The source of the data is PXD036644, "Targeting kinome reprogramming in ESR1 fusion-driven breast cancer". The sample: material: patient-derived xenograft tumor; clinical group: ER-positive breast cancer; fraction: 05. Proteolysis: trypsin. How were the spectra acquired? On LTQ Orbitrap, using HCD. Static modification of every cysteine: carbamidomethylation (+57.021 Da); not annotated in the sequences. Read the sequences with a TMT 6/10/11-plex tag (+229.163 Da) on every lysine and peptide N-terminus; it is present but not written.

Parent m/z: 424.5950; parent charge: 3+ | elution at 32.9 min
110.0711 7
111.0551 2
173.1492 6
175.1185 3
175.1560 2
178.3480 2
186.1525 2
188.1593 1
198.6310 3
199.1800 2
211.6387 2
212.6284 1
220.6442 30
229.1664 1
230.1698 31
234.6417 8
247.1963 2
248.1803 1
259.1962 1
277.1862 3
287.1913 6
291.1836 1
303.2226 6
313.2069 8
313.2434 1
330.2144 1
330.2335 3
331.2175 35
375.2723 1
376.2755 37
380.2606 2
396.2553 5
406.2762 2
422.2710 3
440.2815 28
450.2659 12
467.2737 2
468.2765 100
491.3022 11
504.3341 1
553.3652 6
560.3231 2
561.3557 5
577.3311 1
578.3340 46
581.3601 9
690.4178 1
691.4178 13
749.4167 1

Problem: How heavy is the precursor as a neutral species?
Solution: From (m/z − 1.00728) × 3 we get 1270.763 Da.

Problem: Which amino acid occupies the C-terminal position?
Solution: K, lysine.

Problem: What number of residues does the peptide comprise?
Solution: A total of 7 residues.

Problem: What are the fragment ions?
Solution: 110.07 [immonium H] | 230.17 [cleaved tag] | 234.64 [b2^2] | 291.18 [b3^2] | 303.22 [a1] | 331.22 [b1] | 376.28 [y1] | 440.28 [a2] | 450.27 [b2-18] | 468.28 [b2] | 491.30 [y2] | 553.37 [a3] | 560.32 [y3-18] | 578.33 [y3] | 581.36 [b3] | 691.42 [y4]

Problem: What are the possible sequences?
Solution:
1. THIISDK, fairly high
2. THLLSDK, very low

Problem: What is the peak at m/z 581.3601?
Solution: The ion b3 gives the peak at m/z 581.3601; it corresponds to the first 3 residues (THI), charge 1+.

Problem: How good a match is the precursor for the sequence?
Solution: By calculation the m/z is 424.5956, which means an error of -1.5 ppm.

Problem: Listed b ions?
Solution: b1, b2 and b3.

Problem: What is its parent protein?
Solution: Cullin-4A (CUL4A, Q13619, Homo sapiens), residues 180 to 186 (shared; other genes: 1).